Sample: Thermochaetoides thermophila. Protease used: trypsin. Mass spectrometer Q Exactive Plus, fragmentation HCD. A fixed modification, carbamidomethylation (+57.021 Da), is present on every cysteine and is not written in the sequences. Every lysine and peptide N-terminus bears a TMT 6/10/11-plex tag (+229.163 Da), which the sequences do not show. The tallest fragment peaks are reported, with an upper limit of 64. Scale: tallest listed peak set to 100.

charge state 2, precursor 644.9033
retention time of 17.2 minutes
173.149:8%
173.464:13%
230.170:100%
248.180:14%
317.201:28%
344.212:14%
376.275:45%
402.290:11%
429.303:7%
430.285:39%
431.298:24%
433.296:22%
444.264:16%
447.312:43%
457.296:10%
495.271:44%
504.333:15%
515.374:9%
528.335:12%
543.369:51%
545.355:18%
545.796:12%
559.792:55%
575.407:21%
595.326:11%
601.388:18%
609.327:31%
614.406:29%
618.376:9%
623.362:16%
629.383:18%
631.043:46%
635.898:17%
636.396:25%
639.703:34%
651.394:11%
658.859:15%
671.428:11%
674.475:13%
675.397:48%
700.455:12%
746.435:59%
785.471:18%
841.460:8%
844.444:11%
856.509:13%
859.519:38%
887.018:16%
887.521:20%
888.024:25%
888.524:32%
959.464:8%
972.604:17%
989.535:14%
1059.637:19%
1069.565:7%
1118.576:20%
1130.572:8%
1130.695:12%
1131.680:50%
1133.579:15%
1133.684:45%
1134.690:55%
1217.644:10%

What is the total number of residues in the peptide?
9 residues.

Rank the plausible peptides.
SLLAGNAGK
Confidence in the match: almost certain

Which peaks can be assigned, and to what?
230.170: tag ion, 746.435: y(6), 543.369: b(3), 675.397: y(5), 376.275: y(1), 430.285: b(2), 859.519: y(7), 614.406: b(4), 317.201: b(1), 636.396: prec-H2O++ isotope, 433.296: y(2), 785.471: b(6), 972.604: y(8), 635.898: prec-H2O++, 504.333: y(3), 856.509: b(7), 671.428: b(5), 402.290: a(2), 618.376: y(4), 515.374: a(3)